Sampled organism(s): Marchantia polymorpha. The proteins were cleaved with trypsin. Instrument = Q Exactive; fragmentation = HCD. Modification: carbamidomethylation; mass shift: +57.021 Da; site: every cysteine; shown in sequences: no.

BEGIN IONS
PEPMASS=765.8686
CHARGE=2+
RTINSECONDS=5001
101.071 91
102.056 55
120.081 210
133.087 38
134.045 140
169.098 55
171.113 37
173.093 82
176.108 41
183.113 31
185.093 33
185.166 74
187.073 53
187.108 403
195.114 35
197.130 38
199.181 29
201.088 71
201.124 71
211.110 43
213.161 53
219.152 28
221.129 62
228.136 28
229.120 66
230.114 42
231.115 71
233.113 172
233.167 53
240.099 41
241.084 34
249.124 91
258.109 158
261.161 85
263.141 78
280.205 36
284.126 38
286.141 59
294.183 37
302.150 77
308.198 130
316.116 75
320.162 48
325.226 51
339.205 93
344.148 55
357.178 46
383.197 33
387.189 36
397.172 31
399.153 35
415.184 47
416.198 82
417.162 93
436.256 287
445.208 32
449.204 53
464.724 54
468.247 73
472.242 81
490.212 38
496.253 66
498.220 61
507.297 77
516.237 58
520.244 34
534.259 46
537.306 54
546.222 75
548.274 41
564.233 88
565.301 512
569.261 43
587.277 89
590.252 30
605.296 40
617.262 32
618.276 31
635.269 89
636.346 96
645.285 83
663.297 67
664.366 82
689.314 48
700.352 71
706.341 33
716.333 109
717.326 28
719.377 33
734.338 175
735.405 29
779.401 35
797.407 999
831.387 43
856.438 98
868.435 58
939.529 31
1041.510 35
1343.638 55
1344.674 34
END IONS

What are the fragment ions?
797.407 is y7; 565.301 is internal PPLQE; 436.256 is internal PPLQ; 120.081 is imm F; 734.338 is b7; 233.113 is y2; 134.045 is y1; 308.198 is internal PPL; 716.333 is b7-H2O; 417.162 is internal TAED; 339.205 is internal PLQ; 249.124 is b2; 101.071 is imm Q; 564.233 is b5; 645.285 is b6-H2O; 664.366 is internal PPLQEV; 302.150 is b3-H2O; 316.116 is internal AED; 546.222 is b5-H2O; 468.247 is internal PLQE; 231.115 is b2-H2O; 700.352 is y6; 663.297 is b6; 221.129 is a2; 286.141 is internal DVA; 868.435 is y8; 344.148 is y3-H2O; 102.056 is imm E; 449.204 is b4; 320.162 is b3; 415.184 is internal AEDV; 357.178 is internal QEV; 831.387 is b8; 490.212 is y4; 779.401 is y7-H2O; 1041.510 is b10; 706.341 is a7

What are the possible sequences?
FTAEDVAPPLQEVD
Confidence: 99%

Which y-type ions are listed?
y1, y2, y4, y6, y7 and y8.

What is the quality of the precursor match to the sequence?
The deviation from the calculated m/z of 765.8698 is -1.5 ppm.

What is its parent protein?
KOW domain-containing protein (AXG93_3256s1440, A0A176VK13), residues 191 to 204.

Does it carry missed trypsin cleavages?
Zero.